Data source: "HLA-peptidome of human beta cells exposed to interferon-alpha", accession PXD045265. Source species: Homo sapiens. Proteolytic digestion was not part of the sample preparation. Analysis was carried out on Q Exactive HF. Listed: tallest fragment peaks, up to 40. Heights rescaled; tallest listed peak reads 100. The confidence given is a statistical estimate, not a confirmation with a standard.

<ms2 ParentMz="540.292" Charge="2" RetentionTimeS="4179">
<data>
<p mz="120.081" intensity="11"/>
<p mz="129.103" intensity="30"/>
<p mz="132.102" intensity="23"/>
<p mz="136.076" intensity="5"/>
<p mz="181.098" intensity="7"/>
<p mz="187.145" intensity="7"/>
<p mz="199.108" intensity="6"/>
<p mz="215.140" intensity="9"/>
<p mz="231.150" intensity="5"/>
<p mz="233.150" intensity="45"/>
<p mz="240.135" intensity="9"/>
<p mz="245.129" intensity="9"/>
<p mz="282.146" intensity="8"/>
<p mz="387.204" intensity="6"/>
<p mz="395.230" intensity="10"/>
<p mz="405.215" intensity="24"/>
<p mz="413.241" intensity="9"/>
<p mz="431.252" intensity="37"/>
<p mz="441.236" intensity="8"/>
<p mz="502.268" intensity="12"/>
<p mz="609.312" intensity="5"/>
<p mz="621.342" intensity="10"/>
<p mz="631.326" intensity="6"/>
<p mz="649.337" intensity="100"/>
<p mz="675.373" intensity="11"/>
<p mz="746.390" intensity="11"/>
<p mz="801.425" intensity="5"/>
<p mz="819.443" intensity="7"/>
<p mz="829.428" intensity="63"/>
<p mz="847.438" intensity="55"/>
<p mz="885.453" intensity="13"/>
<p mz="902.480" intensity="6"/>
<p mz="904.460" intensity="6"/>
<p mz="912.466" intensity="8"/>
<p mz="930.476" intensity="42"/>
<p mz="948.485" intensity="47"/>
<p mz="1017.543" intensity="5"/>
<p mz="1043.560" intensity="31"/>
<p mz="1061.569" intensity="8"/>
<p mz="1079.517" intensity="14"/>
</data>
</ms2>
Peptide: KEFPFPTTI
Confidence in the match: high
Modifications: none
Protein match: Protein unc-79 homolog (UNC79, Q9P2D8)
Position in protein: 1185-1193
Protein's organism: Homo sapiens
Peak labels: b5 (649.337) | b7-18 (829.428) | b7 (847.438) | b8 (948.485) | y2 (233.150) | b8-18 (930.476) | y4 (431.252) | b3 (405.215) | y1 (132.102) | b4 (502.268) | y6 (675.373) | immonium F (120.081) | b6 (746.390) | a5 (621.342) | b2-18 (240.135) | y2-18 (215.140) | int(FP) (245.129) | y4-18 (413.241) | int(PT-18) (181.098) | a7 (819.443) | int(PT) (199.108) | b3-18 (387.204) | b5-18 (631.326)